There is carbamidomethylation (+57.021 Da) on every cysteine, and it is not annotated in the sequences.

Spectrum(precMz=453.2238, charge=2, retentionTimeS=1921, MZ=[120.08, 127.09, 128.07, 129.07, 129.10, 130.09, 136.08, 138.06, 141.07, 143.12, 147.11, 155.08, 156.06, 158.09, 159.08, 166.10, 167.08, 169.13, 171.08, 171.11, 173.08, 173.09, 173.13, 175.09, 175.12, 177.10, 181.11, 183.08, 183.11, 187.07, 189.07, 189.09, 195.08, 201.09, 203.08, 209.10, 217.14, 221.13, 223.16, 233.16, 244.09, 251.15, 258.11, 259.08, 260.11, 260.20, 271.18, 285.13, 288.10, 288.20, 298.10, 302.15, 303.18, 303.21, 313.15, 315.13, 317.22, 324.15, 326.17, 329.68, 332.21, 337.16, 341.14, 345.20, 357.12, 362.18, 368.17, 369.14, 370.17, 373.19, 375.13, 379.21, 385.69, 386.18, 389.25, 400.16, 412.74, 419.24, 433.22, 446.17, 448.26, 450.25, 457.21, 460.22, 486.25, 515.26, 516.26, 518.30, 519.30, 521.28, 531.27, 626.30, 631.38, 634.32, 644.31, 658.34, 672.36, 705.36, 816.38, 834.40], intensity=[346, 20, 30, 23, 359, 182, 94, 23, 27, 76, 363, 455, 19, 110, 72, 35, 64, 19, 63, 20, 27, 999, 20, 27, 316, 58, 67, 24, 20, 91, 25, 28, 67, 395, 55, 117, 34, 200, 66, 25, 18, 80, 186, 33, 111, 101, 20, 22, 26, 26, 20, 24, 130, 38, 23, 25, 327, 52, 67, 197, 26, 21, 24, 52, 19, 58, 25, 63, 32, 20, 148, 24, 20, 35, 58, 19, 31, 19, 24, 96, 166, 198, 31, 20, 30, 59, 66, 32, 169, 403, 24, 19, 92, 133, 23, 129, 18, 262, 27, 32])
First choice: AEADAMGIK, 0.99
Formula: C37H64N10O14S | Calculated mass: 904.4324 Da | Precursor error: +0.7 ppm | Share of listed intensity explained: 44% | Bond coverage: 8 of 8 | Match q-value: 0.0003 | Protein: Glutamate--tRNA ligase (gltX, Q73R87) | Residues: 453-461 | Organism: Treponema denticola | Precursor neutral mass: 904.433 Da | Stretches of unproven order: none
Interpreted peaks:
173.09 a2
201.09 b2
147.11 y1
129.10 y1-H2O
317.22 y3
705.36 y7
258.11 int ADA
130.09 y1-NH3
519.30 y5
448.26 y4
375.13 int DAMG
634.32 y6
260.11 int AMG
260.20 y2
369.14 b4-H2O
834.40 y8
302.15 int MGI
183.08 b2-H2O
373.19 int AMGI

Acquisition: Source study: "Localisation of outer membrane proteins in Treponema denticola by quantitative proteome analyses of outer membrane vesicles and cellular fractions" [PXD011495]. Sample from Treponema denticola ATCC 35405. Proteolysis: trypsin. The peptide ions were fragmented by HCD; the mass spectrometer was Q Exactive.